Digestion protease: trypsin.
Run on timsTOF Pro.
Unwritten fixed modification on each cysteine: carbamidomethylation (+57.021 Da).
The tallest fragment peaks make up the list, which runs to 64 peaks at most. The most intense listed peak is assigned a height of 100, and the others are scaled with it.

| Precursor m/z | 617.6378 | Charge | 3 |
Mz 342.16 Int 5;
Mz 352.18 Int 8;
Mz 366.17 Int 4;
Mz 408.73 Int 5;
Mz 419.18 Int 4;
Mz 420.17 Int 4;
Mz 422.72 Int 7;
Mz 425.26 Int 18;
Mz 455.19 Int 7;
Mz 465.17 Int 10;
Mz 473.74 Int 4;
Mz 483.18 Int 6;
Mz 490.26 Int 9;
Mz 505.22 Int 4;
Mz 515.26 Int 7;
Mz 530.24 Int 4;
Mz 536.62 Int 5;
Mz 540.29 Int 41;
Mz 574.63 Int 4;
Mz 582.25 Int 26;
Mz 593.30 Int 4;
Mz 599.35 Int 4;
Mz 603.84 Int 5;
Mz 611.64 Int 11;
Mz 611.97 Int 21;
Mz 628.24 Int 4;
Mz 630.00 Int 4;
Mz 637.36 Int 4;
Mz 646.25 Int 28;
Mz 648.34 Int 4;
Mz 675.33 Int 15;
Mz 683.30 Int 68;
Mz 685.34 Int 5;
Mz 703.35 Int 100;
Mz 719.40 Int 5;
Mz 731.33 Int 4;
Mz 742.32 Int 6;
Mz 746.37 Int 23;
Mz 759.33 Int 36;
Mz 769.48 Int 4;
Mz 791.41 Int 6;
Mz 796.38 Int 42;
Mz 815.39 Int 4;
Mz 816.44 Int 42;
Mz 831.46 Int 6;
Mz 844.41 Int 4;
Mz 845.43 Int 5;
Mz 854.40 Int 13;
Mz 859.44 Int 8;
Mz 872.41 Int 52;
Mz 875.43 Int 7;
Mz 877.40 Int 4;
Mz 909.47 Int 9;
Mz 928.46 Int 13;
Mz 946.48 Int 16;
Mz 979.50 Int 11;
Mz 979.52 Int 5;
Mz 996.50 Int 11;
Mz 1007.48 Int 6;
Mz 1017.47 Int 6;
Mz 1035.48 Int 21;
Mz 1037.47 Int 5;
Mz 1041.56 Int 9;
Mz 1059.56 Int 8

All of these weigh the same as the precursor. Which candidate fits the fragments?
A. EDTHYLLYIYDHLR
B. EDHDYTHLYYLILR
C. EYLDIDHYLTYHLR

The answer is A. Matched b and y ions stand at 12 for A, 0 for B and 1 for C.

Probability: 0.99
Fragment assignments: y5 (703.35) | b7 (872.41) | y6 (816.44) | y4 (540.29) | b6 (759.33) | b5 (646.25) | b8 (1035.48) | prec-H2O 3+ isotope (611.97) | y3 (425.26) | b7-H2O (854.40) | y7 (979.50) | prec-H2O 3+ (611.64) | b4-H2O (465.17) | y7 2+ (490.26) | y5 2+ (352.18) | int(THYL) (515.26) | a4 (455.19) | b4 (483.18) | b8-H2O (1017.47) | a8 (1007.48) | y5-H2O (685.34) | b5-H2O (628.24) | y13 3+ (574.63) | a6 (731.33)